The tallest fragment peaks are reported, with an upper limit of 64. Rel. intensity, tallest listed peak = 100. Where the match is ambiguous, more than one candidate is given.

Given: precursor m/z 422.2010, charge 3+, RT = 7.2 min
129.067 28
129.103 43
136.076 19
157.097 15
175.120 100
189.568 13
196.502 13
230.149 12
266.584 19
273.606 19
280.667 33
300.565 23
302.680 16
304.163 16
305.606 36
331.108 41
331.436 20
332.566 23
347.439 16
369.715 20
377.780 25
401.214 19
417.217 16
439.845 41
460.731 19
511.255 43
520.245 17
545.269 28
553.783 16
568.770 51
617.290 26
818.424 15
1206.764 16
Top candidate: GADTSSADRQTR [almost certain, 99%]
Modified residues: none
Elemental formula: C47H81N19O22
Monoisotopic mass: 1263.5804 Da
Explained intensity: 34%
Backbone bonds with an ion: 6 of 11
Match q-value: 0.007
Observed mass: 1263.581 Da
Peak annotations: b2 129.067 | y1 175.120 | y4++ 280.667 | y7++ 417.217 | y8++ 460.731 | y9++ 511.255 | y10++ 568.770

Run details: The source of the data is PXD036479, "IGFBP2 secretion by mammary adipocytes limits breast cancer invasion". Source organism: Homo sapiens. Digestion enzyme: trypsin. Acquisition: HCD on Q Exactive HF.